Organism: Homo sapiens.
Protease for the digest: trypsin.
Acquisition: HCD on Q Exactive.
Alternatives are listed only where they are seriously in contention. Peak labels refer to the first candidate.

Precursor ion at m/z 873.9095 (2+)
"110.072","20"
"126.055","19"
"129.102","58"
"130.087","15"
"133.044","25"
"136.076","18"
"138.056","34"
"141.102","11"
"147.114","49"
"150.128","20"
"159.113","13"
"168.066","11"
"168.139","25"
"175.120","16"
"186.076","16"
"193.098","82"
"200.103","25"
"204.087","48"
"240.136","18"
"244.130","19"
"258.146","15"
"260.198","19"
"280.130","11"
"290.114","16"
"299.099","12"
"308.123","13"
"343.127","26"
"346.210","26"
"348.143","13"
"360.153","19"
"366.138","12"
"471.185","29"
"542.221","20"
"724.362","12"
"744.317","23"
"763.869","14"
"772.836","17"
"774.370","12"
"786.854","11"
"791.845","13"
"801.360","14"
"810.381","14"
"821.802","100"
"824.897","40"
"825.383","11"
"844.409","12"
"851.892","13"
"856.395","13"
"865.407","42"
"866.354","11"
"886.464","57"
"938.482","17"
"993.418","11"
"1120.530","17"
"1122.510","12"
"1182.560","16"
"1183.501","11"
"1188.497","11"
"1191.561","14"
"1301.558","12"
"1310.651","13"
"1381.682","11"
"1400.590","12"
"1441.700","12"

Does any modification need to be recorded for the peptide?
Yes: carbamidomethylation on the N-terminus.

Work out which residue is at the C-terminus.
K, lysine.

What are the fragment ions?
- y1-H2O, 129.102
- y1-NH3, 130.087
- Imm-Y, 136.076
- y1, 147.114
- a1, 193.098
- y2, 260.198
- a2, 280.130
- b2-H2O, 290.114
- b2, 308.123
- b11++, 744.317
- y12++, 763.869
- b12-H2O++, 791.845
- y6, 810.381
- prec-NH3++, 865.407
- y7, 938.482
- y9, 1182.560
- y10, 1310.651

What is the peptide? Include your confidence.
(+57.02)-YSEKEDKYEEEIK (confidence 85%) or other (confidence 15%)